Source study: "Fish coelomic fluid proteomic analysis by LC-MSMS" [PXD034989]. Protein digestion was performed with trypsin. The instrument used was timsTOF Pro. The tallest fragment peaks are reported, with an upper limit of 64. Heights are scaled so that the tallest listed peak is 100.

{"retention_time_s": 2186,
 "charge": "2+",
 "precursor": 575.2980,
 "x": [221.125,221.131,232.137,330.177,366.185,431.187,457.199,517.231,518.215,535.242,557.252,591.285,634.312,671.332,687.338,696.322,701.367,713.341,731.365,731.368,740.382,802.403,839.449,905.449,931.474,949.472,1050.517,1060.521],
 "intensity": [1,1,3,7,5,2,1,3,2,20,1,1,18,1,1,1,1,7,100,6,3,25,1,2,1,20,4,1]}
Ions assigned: y2 = 232.137 | b3-H2O = 330.177 | y7++ = 366.185 | y4-NH3 = 431.187 | y5-H2O = 517.231 | y5-NH3 = 518.215 | y5 = 535.242 | int. PVSTDG = 557.252 | y6 = 634.312 | y7 = 731.368 | y8 = 802.403 | y9-H2O = 931.474 | y9 = 949.472 | y10 = 1050.517
Likeliest peptide: VTFAPVSTDGR (99%)
PTMs: none; Elemental formula: C50H80N14O17; Calculated mass: 1148.5826 Da; Error: -1.0 ppm; Backbone bonds with an ion: 7 of 10